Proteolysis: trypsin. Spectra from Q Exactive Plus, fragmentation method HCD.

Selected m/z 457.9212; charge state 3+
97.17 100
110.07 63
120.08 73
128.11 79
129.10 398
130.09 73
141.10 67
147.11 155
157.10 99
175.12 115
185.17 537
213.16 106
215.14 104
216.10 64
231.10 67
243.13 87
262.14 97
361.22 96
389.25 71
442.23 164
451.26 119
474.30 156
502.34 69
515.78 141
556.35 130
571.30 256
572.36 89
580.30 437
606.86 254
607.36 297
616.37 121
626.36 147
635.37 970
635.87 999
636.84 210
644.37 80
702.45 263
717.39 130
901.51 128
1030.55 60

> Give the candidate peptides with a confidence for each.
VLEEAIGRLEDK, probability 0.99

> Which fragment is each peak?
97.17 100 ?
110.07 63 ?
120.08 73 ?
128.11 79 ?
129.10 398 y1-H2O
130.09 73 y1-NH3
141.10 67 ?
147.11 155 y1
157.10 99 ?
175.12 115 ?
185.17 537 a2
213.16 106 b2
215.14 104 ?
216.10 64 ?
231.10 67 ?
243.13 87 ?
262.14 97 y2
361.22 96 ?
389.25 71 ?
442.23 164 ?
451.26 119 y8^2
474.30 156 ?
502.34 69 ?
515.78 141 y9^2
556.35 130 ?
571.30 256 y10-H2O^2
572.36 89 ?
580.30 437 y10^2
606.86 254 ?
607.36 297 ?
616.37 121 ?
626.36 147 ?
635.37 970 ?
635.87 999 ?
636.84 210 y11^2
644.37 80 ?
702.45 263 ?
717.39 130 y6
901.51 128 y8
1030.55 60 y9
Looks chimeric with: VKTNLISLLNKK (3+, m/z 457.63): y3 389.25, y4 502.34, b5 556.35, y6 702.45